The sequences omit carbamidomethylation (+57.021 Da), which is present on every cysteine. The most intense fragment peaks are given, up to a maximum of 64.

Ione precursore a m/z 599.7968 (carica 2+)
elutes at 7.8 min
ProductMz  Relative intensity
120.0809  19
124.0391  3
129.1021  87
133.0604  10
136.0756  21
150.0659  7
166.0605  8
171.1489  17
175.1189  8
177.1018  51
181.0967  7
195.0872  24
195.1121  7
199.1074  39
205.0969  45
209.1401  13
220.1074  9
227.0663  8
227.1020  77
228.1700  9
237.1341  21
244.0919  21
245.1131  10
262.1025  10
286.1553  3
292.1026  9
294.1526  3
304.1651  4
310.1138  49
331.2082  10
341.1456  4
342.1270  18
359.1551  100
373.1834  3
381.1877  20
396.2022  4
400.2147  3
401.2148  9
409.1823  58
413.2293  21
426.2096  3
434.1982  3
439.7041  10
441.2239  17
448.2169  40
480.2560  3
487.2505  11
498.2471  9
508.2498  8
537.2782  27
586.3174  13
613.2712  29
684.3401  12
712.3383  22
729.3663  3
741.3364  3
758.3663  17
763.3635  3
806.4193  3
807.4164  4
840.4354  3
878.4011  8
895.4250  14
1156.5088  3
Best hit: GFVHGDVKPEN [almost certain]
Elemental formula: C53H79N15O17
Theoretical neutral mass: 1197.5778 Da
Mass error: +1.0 ppm
Matched intensity: 72%
Bond coverage: 9 of 10
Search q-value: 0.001
Observed mass: 1197.579 Da
Peptide ends: one end was not made by the enzyme
Residues whose order the peaks leave open: G1-F2
Labelled peaks: 120.0809 [imm(F)], 133.0604 [y1], 177.1018 [a2], 195.0872 [int HG], 199.1074 [int PE-CO], 205.0969 [b2], 209.1401 [int VH-CO], 227.1020 [int PE], 228.1700 [int VK], 237.1341 [int VH], 244.0919 [y2-H2O], 262.1025 [y2], 286.1553 [b3-H2O], 304.1651 [b3], 310.1138 [int HGD], 341.1456 [y3-H2O], 342.1270 [y3-NH3], 359.1551 [y3], 409.1823 [int VHGD], 413.2293 [a4], 439.7041 [y8-NH3++], 441.2239 [b4], 448.2169 [y8++], 487.2505 [y4], 498.2471 [b5], 586.3174 [y5], 613.2712 [b6], 684.3401 [a7], 712.3383 [b7], 741.3364 [y7-NH3], 758.3663 [y7], 840.4354 [b8], 878.4011 [y8-NH3], 895.4250 [y8]

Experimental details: The sample was obtained from Arabidopsis thaliana. In vitro kinase assay with GST-RCD1 and GST-PPKs; SDS-PAGE, in-gel trypsin digestion, TiO2 phosphopeptide enrichment. Sample conditions: material: recombinant GST-RCD1 protein; treatment: in vitro kinase assay with GST-PPK3; extract: TiO2 phosphopeptide enrichment. Enzyme used for proteolysis: trypsin. Acquisition details: instrument Q Exactive HF, fragmentation HCD.